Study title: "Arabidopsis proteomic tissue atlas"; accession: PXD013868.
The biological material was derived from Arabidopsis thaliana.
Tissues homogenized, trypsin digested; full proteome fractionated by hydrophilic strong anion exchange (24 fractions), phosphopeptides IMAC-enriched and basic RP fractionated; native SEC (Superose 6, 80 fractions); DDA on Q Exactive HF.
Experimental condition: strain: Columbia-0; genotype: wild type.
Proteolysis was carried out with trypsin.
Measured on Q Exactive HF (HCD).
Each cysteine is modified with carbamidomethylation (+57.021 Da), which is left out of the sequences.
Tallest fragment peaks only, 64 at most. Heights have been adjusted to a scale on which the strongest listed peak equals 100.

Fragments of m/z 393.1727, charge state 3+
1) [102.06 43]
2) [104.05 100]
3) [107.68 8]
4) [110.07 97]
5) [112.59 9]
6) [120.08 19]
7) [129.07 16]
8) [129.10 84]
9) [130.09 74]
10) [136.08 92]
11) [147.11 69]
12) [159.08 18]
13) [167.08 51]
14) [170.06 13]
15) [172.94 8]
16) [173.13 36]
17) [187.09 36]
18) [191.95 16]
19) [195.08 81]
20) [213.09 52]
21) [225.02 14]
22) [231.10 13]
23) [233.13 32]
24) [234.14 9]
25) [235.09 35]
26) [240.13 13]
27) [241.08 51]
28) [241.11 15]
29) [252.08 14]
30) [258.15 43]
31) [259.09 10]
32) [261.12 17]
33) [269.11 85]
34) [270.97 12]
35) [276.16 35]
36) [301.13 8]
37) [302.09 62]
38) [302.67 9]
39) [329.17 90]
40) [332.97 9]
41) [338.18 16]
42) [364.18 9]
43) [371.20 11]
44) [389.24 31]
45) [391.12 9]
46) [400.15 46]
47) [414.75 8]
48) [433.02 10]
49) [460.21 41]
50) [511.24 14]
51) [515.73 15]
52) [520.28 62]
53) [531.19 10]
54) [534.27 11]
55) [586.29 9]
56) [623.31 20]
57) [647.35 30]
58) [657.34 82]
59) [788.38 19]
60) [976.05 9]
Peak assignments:
102.06,a1
104.05,imm. M
110.07,imm. H
129.10,y1-H2O
130.09,y1-NH3
147.11,y1
231.10,a2
241.08,b2-H2O
241.11,internal MH-CO
258.15,y2-H2O
259.09,b2
269.11,internal MH
276.16,y2
329.17,y5(2+)
389.24,y3
400.15,internal MMH
460.21,y7(2+)
515.73,y8-H2O(2+)
520.28,y4
531.19,internal MMHM
657.34,y5
788.38,y6
Sequence: EEMMHMLEK [very high]
PTMs: none | Molecular formula: C48H80N12O16S3 | Theoretical neutral mass: 1176.4977 Da | Cleavages seen: 7 of 8 | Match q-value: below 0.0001